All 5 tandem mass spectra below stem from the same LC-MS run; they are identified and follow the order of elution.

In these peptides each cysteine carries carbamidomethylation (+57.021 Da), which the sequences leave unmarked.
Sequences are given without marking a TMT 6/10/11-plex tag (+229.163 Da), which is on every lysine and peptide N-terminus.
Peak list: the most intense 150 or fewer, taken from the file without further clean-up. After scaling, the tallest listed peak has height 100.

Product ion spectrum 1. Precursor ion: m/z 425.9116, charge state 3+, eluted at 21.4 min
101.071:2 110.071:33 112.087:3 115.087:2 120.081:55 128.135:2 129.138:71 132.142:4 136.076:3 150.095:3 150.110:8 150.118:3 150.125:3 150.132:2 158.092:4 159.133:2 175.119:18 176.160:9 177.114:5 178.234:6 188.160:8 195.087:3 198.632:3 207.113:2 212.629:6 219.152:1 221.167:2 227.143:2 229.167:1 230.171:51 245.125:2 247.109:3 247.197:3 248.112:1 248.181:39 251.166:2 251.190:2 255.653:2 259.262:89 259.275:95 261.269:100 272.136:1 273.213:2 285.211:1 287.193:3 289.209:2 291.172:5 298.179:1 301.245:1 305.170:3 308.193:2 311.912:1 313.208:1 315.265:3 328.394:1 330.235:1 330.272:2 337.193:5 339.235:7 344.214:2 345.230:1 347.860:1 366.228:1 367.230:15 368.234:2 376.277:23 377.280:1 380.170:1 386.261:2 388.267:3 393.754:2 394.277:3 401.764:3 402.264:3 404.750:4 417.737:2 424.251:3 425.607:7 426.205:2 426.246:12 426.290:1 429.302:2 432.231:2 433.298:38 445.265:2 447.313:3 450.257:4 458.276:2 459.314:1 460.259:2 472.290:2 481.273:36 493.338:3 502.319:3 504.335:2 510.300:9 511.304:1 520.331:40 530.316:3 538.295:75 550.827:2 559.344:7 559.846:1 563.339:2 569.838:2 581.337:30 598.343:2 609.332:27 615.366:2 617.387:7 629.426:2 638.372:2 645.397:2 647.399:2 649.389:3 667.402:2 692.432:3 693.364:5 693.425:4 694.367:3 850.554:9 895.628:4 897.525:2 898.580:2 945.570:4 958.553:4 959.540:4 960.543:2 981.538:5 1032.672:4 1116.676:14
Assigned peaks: 376.277 y1 +K | 433.298 y2 +G | 520.331 y3 +S | 667.402 y4 +F | 367.230 b1 +H | 424.251 b2 +G | 212.629 b2^2 | 481.273 b3 +G | 538.295 b4 +G | 609.332 b5 +A | 305.170 b5^2 | 502.319 y3-H2O | 649.389 y4-H2O | 417.737 y7-H2O^2 | 339.235 a1 | 510.300 a4 | 581.337 a5 | 110.071 imm H | 120.081 imm F | 230.171 whole tag | 128.135 reporter ion | 129.138 reporter ion | 368.234 b1 iso1 | 377.280 y1 iso1 | 511.304 a4 iso1
Candidates, best first:
#1 HGGGAFSGK - very high, 99%
Elemental formula: C51[13C]8H92N14[15N]2O15
Share of listed intensity explained: 46%

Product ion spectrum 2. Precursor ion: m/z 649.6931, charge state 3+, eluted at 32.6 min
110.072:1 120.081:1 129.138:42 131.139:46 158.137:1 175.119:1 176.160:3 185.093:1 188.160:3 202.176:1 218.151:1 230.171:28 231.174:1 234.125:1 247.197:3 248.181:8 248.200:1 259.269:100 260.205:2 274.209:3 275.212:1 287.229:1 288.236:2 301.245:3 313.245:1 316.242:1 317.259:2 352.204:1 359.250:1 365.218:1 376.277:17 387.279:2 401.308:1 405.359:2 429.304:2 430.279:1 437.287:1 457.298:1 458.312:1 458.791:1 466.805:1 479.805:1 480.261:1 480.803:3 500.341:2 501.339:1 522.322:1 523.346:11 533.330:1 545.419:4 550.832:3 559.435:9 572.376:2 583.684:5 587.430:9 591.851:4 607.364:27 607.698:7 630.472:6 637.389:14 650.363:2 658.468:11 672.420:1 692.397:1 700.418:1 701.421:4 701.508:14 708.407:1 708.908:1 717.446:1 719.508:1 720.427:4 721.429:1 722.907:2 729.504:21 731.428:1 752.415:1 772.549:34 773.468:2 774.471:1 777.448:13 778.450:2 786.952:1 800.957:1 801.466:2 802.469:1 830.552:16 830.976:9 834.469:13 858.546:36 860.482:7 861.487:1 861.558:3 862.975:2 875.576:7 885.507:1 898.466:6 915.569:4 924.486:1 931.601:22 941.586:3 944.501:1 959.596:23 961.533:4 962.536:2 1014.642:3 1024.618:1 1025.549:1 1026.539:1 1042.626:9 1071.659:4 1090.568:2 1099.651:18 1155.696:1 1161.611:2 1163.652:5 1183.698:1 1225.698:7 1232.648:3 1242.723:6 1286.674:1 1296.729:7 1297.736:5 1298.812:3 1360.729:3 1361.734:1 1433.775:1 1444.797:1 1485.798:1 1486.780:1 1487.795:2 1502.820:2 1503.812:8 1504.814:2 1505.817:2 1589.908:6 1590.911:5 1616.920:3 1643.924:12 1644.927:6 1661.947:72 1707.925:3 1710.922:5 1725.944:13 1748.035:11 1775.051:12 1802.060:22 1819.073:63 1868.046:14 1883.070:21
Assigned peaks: 376.277 y1 +K | 523.346 y2 +F | 637.389 y3 +N | 587.430 b1 +K | 658.468 b2 +A | 729.504 b3 +A | 858.546 b4 +E | 959.596 b5 +T | 1163.652 b7 +M[+15.9949]G | 359.250 y1-NH3 | 720.427 y4-CH4SO | 777.448 y5-CH4SO | 924.486 y6-CH4SO | 941.586 b5-H2O | 1042.626 b6-CH4SO | 1099.651 b7-CH4SO | 1360.729 b9-CH4SO | 559.435 a1 | 630.472 a2 | 701.508 a3 | 830.552 a4 | 931.601 a5 | 120.081 imm F | 230.171 whole tag | 129.138 reporter ion | 131.139 reporter ion | 231.174 whole tag iso1 | 721.429 y4-CH4SO iso1 | 778.450 y5-CH4SO iso1 | 1361.734 b9-CH4SO iso1
Candidates, best first:
#1 KAAETM[+15.9949]GM[+15.9949]NFK - very high, 99%
Elemental formula: C76[13C]12H146N17[15N]3O24S2
Share of listed intensity explained: 37%

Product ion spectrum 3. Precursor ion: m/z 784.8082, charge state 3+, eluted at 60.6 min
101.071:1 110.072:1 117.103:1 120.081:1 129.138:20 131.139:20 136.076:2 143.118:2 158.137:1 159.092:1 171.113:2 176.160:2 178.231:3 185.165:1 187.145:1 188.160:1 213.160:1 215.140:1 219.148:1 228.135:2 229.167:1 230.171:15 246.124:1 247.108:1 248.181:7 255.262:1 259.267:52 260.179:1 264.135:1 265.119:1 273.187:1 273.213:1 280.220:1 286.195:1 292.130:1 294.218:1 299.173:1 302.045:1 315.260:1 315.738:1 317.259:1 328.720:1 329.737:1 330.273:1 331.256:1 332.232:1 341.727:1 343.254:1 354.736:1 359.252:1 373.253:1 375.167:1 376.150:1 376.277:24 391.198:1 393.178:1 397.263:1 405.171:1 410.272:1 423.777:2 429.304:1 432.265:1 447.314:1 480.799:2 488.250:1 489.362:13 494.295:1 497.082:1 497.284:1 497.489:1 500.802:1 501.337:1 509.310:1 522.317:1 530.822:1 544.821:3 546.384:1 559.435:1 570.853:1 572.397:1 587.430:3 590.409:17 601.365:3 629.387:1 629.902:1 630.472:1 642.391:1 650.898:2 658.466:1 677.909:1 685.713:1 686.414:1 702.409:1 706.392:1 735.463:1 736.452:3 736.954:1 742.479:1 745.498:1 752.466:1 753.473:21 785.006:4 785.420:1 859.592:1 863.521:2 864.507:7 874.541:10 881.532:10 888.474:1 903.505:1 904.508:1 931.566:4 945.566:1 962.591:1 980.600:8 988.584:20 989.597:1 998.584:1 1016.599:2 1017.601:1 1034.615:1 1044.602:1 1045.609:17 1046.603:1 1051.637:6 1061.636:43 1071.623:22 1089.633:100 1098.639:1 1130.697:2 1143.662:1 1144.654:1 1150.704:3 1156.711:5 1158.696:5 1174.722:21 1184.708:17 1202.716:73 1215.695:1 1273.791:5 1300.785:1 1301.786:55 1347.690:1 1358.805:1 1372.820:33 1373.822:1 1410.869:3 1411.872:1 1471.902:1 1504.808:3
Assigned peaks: 376.277 y1 +K | 489.362 y2 +I | 590.409 y3 +T | 753.473 y4 +Y | 881.532 y5 +Q | 980.600 y6 +V | 1051.637 y7 +A | 1150.704 y8 +V | 587.430 b1 +K | 294.218 b1^2 | 658.466 b2 +A | 329.737 b2^2 | 745.498 b3 +S | 373.253 b3^2 | 874.541 b4 +E | 931.566 b5 +G | 988.584 b6 +G | 1089.633 b7 +T | 1202.716 b8 +I | 1301.786 b9 +V | 1372.820 b10 +A | 1471.902 b11 +V | 736.452 b11^2 | 359.252 y1-NH3 | 572.397 y3-H2O | 735.463 y4-H2O | 863.521 y5-H2O | 864.507 y5-NH3 | 432.265 y5-H2O^2 | 962.591 y6-H2O | 1034.615 y7-NH3 | 1071.623 b7-H2O | 1184.708 b8-H2O | 642.391 b9-H2O^2 | 677.909 b10-H2O^2 | 559.435 a1 | 630.472 a2 | 1061.636 a7 | 1174.722 a8 | 1273.791 a9 | 143.118 internal VA-CO | 171.113 internal VA | 185.165 internal IV-CO | 187.145 internal TI-CO | 213.160 internal IV | 215.140 internal TI | 228.135 internal VQ | 247.108 internal YT-H2O | 264.135 internal QY-CO | 265.119 internal YT | 292.130 internal QY | 299.173 internal AVQ | 375.167 internal QYT-H2O | 391.198 internal VQY | 393.178 internal QYT | 101.071 imm Q | 136.076 imm Y | 230.171 whole tag | 129.138 reporter ion | 131.139 reporter ion | 736.954 b11^2 iso1 | 1373.822 b10 iso1
Candidates, best first:
#1 KASEGGTIVAVQYTIK - very high, 99%
Elemental formula: C98[13C]12H185N22[15N]3O30
Share of listed intensity explained: 79%

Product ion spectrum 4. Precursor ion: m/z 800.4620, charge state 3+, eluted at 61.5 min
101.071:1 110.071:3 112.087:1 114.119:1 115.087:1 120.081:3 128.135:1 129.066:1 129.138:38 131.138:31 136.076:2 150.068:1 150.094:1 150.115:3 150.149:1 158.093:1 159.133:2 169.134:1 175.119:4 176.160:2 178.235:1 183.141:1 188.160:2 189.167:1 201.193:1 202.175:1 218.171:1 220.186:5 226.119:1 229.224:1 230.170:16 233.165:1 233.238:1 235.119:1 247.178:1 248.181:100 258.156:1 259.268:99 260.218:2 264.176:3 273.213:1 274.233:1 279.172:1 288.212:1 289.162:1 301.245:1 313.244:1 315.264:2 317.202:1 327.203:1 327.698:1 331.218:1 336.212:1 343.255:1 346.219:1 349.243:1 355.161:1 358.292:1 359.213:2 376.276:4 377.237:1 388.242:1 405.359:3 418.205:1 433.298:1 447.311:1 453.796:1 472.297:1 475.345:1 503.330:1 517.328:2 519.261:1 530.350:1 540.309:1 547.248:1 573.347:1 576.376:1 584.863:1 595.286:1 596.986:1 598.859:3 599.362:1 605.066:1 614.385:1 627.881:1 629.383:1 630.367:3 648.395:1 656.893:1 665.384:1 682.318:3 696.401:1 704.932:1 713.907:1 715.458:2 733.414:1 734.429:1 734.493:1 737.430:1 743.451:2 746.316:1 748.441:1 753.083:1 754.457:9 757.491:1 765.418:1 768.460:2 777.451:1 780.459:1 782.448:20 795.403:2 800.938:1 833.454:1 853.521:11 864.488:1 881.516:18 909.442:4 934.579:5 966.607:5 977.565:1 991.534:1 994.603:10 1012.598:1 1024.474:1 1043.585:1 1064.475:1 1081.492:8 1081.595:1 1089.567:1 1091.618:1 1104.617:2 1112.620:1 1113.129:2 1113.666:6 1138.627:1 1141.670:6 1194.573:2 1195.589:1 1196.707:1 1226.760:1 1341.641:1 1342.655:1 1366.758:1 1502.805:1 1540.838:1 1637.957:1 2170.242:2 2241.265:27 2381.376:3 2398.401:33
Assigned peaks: 175.119 y1 +R | 289.162 y3 +GG | 418.205 y4 +E | 547.248 y5 +E | 991.534 y7 +SK | 1104.617 y8 +L | 1366.758 y10 +YV | 733.414 y11^2 +V | 833.454 y13^2 +AE | 377.237 b1 +F | 734.493 b2 +K | 934.579 b4 +AE | 517.328 b5^2 +V | 1196.707 b6 +Y | 598.859 b6^2 | 648.395 b7^2 +V | 704.932 b8^2 +L | 158.093 y1-NH3 | 349.243 a1 | 112.087 imm R-NH3 | 120.081 imm F | 136.076 imm Y | 230.170 whole tag | 128.135 reporter ion | 129.138 reporter ion | 131.138 reporter ion | 599.362 b6^2 iso1
Candidates, best first:
#1 FKAEVYVLSKEEGGR - high, 90%
Elemental formula: C101[13C]12H182N23[15N]3O30
Share of listed intensity explained: 20%

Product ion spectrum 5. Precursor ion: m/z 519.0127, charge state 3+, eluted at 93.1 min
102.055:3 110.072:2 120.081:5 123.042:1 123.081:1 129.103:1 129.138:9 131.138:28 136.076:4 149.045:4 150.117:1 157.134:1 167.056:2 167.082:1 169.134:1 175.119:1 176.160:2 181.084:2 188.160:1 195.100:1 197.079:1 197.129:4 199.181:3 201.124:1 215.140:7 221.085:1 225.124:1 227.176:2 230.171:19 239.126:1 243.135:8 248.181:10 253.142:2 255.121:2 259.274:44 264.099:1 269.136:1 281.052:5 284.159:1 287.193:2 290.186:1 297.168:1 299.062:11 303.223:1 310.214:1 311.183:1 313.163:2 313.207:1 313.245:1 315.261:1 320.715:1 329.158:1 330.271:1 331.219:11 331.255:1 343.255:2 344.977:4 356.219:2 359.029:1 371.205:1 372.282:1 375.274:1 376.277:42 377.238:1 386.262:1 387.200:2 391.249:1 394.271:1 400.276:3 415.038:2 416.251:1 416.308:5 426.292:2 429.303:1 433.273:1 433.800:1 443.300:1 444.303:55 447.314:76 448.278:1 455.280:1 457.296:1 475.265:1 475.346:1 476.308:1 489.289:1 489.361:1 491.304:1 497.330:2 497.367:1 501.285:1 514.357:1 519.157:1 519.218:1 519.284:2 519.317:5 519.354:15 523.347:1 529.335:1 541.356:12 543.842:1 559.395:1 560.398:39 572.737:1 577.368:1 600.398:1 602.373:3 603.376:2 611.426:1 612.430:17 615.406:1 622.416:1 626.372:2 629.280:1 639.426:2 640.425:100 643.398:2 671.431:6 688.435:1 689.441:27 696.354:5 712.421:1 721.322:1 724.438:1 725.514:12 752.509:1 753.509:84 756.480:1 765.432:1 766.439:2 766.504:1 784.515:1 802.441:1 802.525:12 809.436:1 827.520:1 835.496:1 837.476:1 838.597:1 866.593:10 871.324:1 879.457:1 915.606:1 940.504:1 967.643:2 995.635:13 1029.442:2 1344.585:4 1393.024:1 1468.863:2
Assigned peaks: 376.277 y1 +K | 447.314 y2 +A | 560.398 y3 +I | 689.441 y4 +E | 802.525 y5 +L | 915.606 y6 +I | 331.219 b1 +T | 444.303 b2 +I | 541.356 b3 +P | 640.425 b4 +V | 753.509 b5 +I | 866.593 b6 +L | 995.635 b7 +E | 429.303 y2-H2O | 671.431 y4-H2O | 784.515 y5-H2O | 426.292 b2-H2O | 523.347 b3-H2O | 622.416 b4-H2O | 303.223 a1 | 416.308 a2 | 612.430 a4 | 725.514 a5 | 838.597 a6 | 967.643 a7 | 169.134 internal PV-CO | 197.129 internal PV | 199.181 internal IL-CO | 215.140 internal LE-CO | 225.124 internal LE-H2O | 227.176 internal IL | 243.135 internal LE | 310.214 internal IPV | 356.219 internal ILE | 102.055 imm E | 230.171 whole tag | 129.138 reporter ion | 131.138 reporter ion
Candidates, best first:
#1 TIPVILEIAK - very high, 99%
Elemental formula: C68[13C]8H133N13[15N]2O18
Share of listed intensity explained: 73%

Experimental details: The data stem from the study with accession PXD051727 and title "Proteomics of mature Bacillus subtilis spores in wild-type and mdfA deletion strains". The sample was taken from Bacillus subtilis PY79. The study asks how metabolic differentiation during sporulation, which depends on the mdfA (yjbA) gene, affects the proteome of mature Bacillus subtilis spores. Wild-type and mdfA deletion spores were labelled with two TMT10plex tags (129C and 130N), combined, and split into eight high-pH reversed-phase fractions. Sample details: strain: PY79; material: mature spores; extract: high pH reversed-phase peptide fraction; fraction: 6. The peptides result from digestion with trypsin. MS used: Orbitrap Fusion.